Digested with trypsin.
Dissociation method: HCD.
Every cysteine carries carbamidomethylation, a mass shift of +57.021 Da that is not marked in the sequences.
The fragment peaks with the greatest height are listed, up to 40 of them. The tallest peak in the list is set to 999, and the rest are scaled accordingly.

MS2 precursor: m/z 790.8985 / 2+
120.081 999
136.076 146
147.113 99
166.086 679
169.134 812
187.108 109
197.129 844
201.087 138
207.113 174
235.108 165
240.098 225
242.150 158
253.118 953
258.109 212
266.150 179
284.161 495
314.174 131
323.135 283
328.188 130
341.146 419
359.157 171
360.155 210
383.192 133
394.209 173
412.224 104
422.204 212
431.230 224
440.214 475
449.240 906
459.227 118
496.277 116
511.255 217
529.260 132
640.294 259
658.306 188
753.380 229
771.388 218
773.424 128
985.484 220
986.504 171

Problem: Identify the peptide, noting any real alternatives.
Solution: EQTVAELVDFPVSF - very strong

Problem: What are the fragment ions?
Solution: 120.08 is Imm-F; 166.09 is y1; 169.13 is internal PV-28; 187.11 is internal VS; 197.13 is internal PV; 201.09 is internal AE; 235.11 is y2-18; 240.10 is b2-18; 253.12 is y2; 258.11 is b2; 266.15 is internal PVS-18; 284.16 is internal PVS; 314.17 is internal AEL; 328.19 is internal LVD; 341.15 is b3-18; 359.16 is b3; 360.16 is internal DFP; 431.23 is y4-18; 440.21 is b4-18; 449.24 is y4; 459.23 is internal VDFP; 511.26 is b5-18; 529.26 is b5; 640.29 is b6-18; 658.31 is b6; 753.38 is b7-18; 771.39 is b7; 985.48 is b9